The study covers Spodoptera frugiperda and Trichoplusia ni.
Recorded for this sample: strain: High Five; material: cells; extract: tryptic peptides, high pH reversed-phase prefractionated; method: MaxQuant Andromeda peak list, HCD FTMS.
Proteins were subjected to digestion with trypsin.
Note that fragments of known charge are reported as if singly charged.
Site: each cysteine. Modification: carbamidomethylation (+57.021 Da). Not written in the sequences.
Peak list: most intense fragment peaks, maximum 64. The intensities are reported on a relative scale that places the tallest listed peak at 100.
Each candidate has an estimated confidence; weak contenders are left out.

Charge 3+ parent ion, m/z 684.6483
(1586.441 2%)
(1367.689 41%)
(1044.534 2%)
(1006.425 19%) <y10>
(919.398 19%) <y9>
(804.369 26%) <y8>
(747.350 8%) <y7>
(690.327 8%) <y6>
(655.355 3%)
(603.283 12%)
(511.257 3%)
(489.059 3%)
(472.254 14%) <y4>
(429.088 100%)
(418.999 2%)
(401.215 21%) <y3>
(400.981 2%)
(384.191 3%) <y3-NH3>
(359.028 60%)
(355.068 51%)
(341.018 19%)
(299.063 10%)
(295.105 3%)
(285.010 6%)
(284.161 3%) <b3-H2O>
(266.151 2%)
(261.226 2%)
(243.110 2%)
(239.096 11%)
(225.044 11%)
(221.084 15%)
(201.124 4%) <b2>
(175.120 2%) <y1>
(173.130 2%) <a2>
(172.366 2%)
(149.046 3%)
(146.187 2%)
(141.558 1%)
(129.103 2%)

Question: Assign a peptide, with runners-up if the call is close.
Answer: ISTASSIGSNQSDGGSMAPER (very strong, 99%)

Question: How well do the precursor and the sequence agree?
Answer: The m/z calculates to 684.6481, so the error is +0.2 ppm.

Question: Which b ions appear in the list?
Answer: b2.